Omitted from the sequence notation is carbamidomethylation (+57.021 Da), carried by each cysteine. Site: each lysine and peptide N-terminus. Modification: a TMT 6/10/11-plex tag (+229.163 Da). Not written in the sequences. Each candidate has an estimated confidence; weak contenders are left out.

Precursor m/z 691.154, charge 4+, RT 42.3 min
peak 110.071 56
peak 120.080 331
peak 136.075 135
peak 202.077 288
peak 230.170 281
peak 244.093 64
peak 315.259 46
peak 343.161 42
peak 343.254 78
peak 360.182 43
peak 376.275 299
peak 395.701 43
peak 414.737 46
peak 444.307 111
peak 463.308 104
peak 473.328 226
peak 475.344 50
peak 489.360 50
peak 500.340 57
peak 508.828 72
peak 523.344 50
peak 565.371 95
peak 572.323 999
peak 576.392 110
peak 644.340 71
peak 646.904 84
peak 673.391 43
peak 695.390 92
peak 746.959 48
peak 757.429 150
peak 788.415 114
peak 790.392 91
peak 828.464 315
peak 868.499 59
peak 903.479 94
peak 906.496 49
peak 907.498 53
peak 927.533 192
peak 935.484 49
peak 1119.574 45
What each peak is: {"y1 +K": 376.275, "y2 +P": 473.328, "y4++ +GK": 444.307, "y5++ +E": 508.828, "y6++ +I": 565.371, "y7++ +Y": 646.904, "y9++ +IS": 746.959, "y11++ +DQ": 868.499, "b1 +L": 343.254, "b4 +DEG": 644.340, "b5 +L": 757.429, "b6 +A": 828.464, "b7 +V": 927.533, "a1": 315.259, "VDQ internal": 343.161, "imm. Y": 136.075, "tag ion": 230.170}
Peptide: LDEGLAVVDQISYIEGKPK
ID confidence: 0.99
Mods: only the fixed ones
Molecular formula: C117[13C]12H212N25[15N]3O37
Bonds covered: 13 of 18
Residues the ladder does not order: D2-G4, D9-Q10, I11-S12, G16-K17

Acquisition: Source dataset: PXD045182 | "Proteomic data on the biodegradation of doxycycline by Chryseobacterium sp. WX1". Sample origin: Chryseobacterium sp. P567. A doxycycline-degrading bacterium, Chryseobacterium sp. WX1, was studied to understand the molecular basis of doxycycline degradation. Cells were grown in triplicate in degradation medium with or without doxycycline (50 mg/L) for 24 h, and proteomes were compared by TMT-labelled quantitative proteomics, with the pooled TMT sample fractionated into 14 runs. Conditions of this sample: strain: WX1; material: cells; time: 24 h; medium: doxycycline degradation medium. Proteolysis was carried out with trypsin. Fragmentation by HCD; spectra measured on Orbitrap Exploris 480.